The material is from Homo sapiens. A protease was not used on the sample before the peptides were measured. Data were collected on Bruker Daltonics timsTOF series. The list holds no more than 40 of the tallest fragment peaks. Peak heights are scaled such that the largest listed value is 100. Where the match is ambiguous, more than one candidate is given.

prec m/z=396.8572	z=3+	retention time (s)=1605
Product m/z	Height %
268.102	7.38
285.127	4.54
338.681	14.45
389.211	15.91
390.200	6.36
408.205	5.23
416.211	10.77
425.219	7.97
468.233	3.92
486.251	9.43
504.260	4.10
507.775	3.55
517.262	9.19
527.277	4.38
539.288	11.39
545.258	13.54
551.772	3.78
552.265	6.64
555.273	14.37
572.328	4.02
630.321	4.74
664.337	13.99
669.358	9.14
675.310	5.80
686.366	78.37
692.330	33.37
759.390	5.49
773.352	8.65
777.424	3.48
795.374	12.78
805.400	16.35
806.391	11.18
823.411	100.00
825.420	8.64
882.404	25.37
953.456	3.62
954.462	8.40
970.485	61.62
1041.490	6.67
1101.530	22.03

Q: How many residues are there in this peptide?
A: It contains 9 residues.

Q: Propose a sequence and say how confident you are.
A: SMFHNRHLF, confident, 99%

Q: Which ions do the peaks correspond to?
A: {"416.211": "y3 +HLF", "572.328": "y4 +R", "686.366": "y5 +N", "823.411": "y6 +H", "970.485": "y7 +F", "1101.530": "y8 +M", "773.352": "b6", "669.358": "y5-NH3", "806.391": "y6-NH3", "953.456": "y7-NH3", "285.127": "int(FH)", "408.205": "int(HNR)", "545.258": "int(HNRH)", "555.273": "int(FHNR)"}

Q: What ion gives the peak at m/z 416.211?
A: m/z 416.211 represents y3, namely the last 3 residues (HLF), charge 1+.

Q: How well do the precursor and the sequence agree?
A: With a calculated m/z of 396.8626, the error comes to -13.5 ppm.

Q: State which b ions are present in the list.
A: b6.

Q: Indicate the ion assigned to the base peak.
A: m/z 823.411 is labelled y6, which refers to the last 6 residues (HNRHLF), charge 1+.